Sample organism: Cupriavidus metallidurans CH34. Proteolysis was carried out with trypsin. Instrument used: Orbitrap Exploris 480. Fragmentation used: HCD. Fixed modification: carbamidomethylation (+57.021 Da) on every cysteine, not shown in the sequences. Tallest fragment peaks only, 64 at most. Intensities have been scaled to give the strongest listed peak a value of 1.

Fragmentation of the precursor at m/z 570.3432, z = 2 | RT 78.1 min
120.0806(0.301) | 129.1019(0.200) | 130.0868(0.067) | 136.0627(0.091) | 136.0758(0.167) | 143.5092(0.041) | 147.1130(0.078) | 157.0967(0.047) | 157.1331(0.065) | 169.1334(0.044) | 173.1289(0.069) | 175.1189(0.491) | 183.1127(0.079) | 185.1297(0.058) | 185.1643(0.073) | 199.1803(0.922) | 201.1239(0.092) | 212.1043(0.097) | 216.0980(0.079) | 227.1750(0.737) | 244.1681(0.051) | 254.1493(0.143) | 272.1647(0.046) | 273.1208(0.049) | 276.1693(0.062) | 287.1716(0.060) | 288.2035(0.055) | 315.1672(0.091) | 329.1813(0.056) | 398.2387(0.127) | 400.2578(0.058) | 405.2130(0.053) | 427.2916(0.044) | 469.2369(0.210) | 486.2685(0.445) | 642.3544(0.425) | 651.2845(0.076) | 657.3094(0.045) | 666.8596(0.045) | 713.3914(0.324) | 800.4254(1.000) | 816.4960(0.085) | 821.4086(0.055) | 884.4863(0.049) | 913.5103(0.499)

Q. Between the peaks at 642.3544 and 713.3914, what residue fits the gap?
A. Observed 71.0370, residue mass 71.0371, matched to alanine (A).

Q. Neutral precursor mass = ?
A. The value is 1138.672 Da, the product of (m/z − 1.00728) and 2.

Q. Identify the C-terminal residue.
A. The residue is arginine (R).

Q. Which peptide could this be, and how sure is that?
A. LLISAGVPVDR
Estimated confidence: 0.99

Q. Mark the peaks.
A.
175.12	y1
486.27	y4
642.35	y6
713.39	y7
800.43	y8
913.51	y9
227.18	b2
427.29	b4
273.12	y2-17
469.24	y4-17
199.18	a2
129.10	int(GV-28)
157.10	int(GV)
173.13	int(IS-28)
183.11	int(IS-18)
201.12	int(IS)
216.10	int(SAG)
254.15	int(GVP)
315.17	int(SAGV)
329.18	int(ISAG)

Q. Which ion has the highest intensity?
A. Ion: y8. m/z: 800.4254. Corresponds to the last 8 residues (SAGVPVDR), charge 1+.

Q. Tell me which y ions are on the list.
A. y1, y4, y6, y7, y8 and y9.